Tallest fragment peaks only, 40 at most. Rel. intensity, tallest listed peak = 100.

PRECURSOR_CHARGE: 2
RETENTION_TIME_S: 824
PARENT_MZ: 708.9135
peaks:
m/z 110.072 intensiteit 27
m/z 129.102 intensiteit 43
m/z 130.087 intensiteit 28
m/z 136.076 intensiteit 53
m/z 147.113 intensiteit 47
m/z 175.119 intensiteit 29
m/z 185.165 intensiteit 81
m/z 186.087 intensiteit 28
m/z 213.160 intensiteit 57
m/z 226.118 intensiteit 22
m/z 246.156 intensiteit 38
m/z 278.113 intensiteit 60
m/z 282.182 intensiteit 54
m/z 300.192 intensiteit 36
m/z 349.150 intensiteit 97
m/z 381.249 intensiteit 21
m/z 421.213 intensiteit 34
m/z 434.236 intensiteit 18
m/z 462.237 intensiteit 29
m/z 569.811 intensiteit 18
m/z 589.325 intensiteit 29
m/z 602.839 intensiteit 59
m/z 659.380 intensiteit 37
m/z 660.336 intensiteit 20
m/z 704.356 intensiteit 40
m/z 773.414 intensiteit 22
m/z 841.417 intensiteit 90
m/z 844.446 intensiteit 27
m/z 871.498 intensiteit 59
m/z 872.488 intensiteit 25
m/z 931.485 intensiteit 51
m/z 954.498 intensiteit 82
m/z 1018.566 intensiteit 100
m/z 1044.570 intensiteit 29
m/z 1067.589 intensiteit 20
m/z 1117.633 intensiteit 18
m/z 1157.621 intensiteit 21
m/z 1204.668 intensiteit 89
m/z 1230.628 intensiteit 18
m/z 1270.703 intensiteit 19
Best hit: VLSVFGTRPEAIK
How sure: high, 99%
Molecular formula: C65H109N17O18
Monoisotopic mass: 1415.8136 Da
Bonds covered: 7 of 12
Order not shown by the fragments: G6-A11
Peak labels:
ion	m/z
y9	1018.566
y11	1204.668
a2	185.165
y11²⁺	602.839
y8	871.498
b2	213.160
b3-H2O	282.182
y1	147.113
y1-H2O	129.102
y12²⁺	659.380
b3	300.192
y1-NH3	130.087
b11	1157.621
b4-H2O	381.249
b12	1270.703
y10	1117.633

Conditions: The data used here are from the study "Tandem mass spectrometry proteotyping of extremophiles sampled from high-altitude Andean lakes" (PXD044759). Environmental isolates cultivated from high-altitude Andean lakes were identified by tandem mass spectrometry proteotyping and compared with 16S rRNA gene sequencing. This dataset holds the shotgun proteome of isolate SS13, a potential new genus related to Chromatiaceae/Alteromonadaceae, searched against a Rheinheimera pan-proteome and its own genome-derived database. Proteolytic enzyme: trypsin. Acquired on Q Exactive HF.